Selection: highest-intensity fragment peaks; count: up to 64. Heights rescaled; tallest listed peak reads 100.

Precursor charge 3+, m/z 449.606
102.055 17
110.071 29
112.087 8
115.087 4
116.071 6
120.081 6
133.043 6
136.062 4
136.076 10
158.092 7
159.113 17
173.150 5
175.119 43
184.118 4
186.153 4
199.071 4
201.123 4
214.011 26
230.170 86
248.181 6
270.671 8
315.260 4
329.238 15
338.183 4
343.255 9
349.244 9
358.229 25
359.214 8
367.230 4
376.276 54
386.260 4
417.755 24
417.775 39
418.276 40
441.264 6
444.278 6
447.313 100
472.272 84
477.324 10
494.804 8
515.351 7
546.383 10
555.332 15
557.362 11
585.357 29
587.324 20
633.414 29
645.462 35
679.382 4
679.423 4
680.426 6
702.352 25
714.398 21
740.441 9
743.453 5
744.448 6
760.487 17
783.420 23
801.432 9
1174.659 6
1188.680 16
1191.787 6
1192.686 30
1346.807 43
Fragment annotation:
E immonium 102.06
whole tag 230.17
b1 358.23
y1 376.28
a2 444.28
y2 447.31
b2 472.27
y3 546.38
a3 557.36
b3 585.36
y4 633.41
b4 714.40
y5-18 744.45
b5-18 783.42
b5 801.43
parent 1346.81
Best match: [TMT6plex]-QNLESVAK[TMT6plex], very strong
Mods: a TMT 6/10/11-plex tag on the N-terminus and a TMT 6/10/11-plex tag on K8; Calculated mass: 1345.7971 Da; Protein match: Sciellin (SCEL, O95171); Location: 328-335; Species: Homo sapiens

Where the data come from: Sample: Homo sapiens. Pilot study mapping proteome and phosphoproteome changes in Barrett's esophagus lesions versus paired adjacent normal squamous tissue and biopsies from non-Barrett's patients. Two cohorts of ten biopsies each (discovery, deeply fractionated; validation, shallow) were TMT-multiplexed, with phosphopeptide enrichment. Recorded for this sample: material: esophageal biopsy; multiplexed: Barrett's esophagus, paired adjacent normal and non-Barrett's control biopsies. The digesting enzyme was trypsin. For these measurements the instrument was Q Exactive HF-X. Fragment m/z values are singly charged equivalents where a charge could be assigned, and as recorded otherwise.